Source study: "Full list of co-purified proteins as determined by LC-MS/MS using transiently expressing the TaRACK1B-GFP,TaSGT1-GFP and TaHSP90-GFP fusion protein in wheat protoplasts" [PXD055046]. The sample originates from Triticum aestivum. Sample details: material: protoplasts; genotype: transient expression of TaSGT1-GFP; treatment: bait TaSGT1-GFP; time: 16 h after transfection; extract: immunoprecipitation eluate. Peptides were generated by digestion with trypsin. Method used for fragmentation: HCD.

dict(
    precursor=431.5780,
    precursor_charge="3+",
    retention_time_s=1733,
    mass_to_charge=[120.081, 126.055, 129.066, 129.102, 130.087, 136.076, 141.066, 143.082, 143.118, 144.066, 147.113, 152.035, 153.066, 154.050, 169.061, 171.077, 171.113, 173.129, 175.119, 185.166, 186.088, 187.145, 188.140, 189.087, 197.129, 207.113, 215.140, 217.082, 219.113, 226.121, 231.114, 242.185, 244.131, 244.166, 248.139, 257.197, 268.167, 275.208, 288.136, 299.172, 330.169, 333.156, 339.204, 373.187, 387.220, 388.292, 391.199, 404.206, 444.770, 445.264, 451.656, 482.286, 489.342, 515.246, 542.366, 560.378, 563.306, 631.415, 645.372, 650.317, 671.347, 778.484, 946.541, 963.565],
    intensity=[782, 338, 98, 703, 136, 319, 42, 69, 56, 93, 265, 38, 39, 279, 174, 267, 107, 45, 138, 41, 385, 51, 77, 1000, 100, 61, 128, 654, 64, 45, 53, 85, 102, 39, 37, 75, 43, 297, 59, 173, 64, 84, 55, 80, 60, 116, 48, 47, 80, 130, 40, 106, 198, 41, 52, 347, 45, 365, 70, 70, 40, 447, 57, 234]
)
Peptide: SEIGQFAATIKK, confident
Formula: C58H97N15O18 | Precursor mass error: -1.1 ppm | Residues the ladder does not order: S1-E2, G4-Q5
Annotated peaks:
147.113	y1 +K
275.208	y2 +K
388.292	y3 +I
489.342	y4 +T
560.378	y5 +A
631.415	y6 +A
778.484	y7 +F
963.565	y9 +GQ
482.286	y9 2+
217.082	b2 +SE
330.169	b3 +I
515.246	b5 +GQ
129.102	y1-H2O
130.087	y1-NH3
257.197	y2-H2O
542.366	y5-H2O
444.770	y8-H2O 2+
445.264	y8-NH3 2+
946.541	y9-NH3
189.087	a2
143.082	int AA
143.118	int IG-CO
171.113	int IG
186.088	int GQ
187.145	int TI-CO
197.129	int TI-H2O
215.140	int TI
219.113	int FA
226.121	int AAT-H2O
242.185	int IK
244.131	int AAT
299.172	int IGQ
333.156	int GQF
391.199	int FAAT
120.081	Imm-F